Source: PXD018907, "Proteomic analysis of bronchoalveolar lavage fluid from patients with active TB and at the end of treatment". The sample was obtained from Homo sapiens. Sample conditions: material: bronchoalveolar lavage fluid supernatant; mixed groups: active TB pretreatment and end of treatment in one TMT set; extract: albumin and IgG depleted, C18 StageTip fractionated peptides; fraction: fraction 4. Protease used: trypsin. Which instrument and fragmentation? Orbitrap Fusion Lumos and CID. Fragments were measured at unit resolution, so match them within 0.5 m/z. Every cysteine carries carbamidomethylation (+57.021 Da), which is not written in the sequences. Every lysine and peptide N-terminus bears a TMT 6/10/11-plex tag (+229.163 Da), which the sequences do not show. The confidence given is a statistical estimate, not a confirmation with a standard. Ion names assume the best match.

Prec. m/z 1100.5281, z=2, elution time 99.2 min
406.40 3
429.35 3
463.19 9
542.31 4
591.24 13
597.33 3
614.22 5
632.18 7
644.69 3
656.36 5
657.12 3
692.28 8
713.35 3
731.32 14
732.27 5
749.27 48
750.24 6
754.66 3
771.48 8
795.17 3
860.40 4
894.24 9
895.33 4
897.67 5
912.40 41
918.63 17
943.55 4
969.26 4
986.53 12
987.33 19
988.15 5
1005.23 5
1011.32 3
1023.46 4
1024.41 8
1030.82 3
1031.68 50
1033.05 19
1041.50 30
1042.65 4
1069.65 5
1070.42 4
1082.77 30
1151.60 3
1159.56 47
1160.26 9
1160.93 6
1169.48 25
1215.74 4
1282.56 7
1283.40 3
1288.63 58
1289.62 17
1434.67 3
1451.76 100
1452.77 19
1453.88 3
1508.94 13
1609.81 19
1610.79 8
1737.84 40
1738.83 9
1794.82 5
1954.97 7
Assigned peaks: 429.35 = b2 | 463.19 = y4 | 542.31 = b3 | 591.24 = y5 | 656.36 = b4 | 692.28 = y6 | 731.32 = y7-H2O | 749.27 = y7 | 750.24 = y7 M+1 | 771.48 = b5 | 912.40 = y8 | 918.63 = b6 | 1023.46 = y9-H2O | 1024.41 = y9-NH3 | 1031.68 = b7 | 1041.50 = y9 | 1042.65 = y9 M+1 | 1151.60 = y10-H2O | 1159.56 = b8 | 1169.48 = y10 | 1282.56 = y11 | 1283.40 = y11 M+1 | 1288.63 = b9 | 1289.62 = b9 M+1 | 1434.67 = b10-NH3 | 1451.76 = b10 | 1452.77 = b10 M+1 | 1508.94 = b11 | 1609.81 = b12 | 1610.79 = b12 M+1 | 1737.84 = b13 | 1738.83 = b13 M+1 | 1794.82 = b14 | 1954.97 = b15
ID: AQLNDFLQEYGTQGCQV, confident
Modifications: only the fixed ones; Calculated mass: 2199.0469 Da; Bonds covered: 14 of 16; Measured neutral mass: 2199.042 Da